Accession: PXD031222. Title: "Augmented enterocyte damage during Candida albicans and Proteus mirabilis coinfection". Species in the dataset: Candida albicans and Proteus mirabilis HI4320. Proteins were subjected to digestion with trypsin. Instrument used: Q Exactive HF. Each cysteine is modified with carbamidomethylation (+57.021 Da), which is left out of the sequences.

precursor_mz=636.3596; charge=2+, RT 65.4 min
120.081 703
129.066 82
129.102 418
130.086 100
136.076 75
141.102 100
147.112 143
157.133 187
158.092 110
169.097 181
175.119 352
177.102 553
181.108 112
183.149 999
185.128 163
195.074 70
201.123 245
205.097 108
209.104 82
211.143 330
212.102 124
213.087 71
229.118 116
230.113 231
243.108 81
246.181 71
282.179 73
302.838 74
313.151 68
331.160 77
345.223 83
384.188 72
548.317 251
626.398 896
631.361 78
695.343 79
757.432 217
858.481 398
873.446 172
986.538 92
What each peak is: {"157.133": "a2", "158.092": "y1-NH3", "175.119": "y1", "185.128": "b2", "282.179": "int. PAI", "313.151": "int. TQT-H2O", "331.160": "int. TQT", "345.223": "y3", "626.398": "y6", "757.432": "y7", "858.481": "y8", "986.538": "y9"}
Likeliest peptide: LATQTMPAIAVR [near certain]
Modified residues: none | Chemical formula: C55H98N16O16S | Calculated monoisotopic mass: 1270.7067 Da | Precursor mass error: -1.6 ppm | Explained intensity: 32% | Backbone bonds with an ion: 7 of 11 | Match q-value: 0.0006 | Protein: Serine acetyltransferase (cysE, B4F141) | Location: 53-64